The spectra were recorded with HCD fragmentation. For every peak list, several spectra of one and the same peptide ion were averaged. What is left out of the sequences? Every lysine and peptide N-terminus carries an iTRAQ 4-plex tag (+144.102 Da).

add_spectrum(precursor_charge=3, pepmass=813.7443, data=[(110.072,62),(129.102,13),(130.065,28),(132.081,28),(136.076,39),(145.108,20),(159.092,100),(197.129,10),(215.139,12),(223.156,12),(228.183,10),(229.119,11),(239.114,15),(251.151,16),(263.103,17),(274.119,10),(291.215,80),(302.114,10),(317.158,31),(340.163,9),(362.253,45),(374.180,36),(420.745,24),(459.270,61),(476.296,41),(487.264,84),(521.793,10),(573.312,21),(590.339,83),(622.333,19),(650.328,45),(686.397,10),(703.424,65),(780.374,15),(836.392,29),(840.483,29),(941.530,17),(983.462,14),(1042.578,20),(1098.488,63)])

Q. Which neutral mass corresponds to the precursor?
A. 2438.211 Da, where the mass equals 3 times (m/z − 1.00728).

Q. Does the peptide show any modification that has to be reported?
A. Modifications to report: none.

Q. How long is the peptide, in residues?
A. It has 19 residues.

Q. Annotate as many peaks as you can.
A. 291.215 y1 | 362.253 y2 | 476.296 y3 | 590.339 y4 | 703.424 y5 | 840.483 y6 | 420.745 y6^2 | 941.530 y7 | 1042.578 y8 | 521.793 y8^2 | 317.158 b2 | 374.180 b3 | 487.264 b4 | 650.328 b5 | 836.392 b7 | 983.462 b8 | 1098.488 b9 | 459.270 y3-NH3 | 573.312 y4-NH3 | 686.397 y5-NH3 | 622.333 a5 | 197.129 LT-H2O internal | 215.139 LT internal | 223.156 HL-CO internal | 239.114 TH internal | 251.151 HL internal | 263.103 FD internal | 274.119 DW-CO internal | 302.114 DW internal | 340.163 TTH internal | 110.072 imm H | 136.076 imm Y | 159.092 imm W | 145.108 intact tag

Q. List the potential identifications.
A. GDGLYEGFDWLTTHLNNAK [0.99]

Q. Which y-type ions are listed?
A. y1, y2, y3, y4, y5, y6, y7 and y8.

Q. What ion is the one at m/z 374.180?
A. The peak at m/z 374.180 is b3: the first 3 residues (GDG), charge 1+.

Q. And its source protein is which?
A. ADP-ribosylation factor 1 (ARF1, Q7KQL3), residues 163 to 181.

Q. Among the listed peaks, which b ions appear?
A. b2, b3, b4, b5, b7, b8 and b9.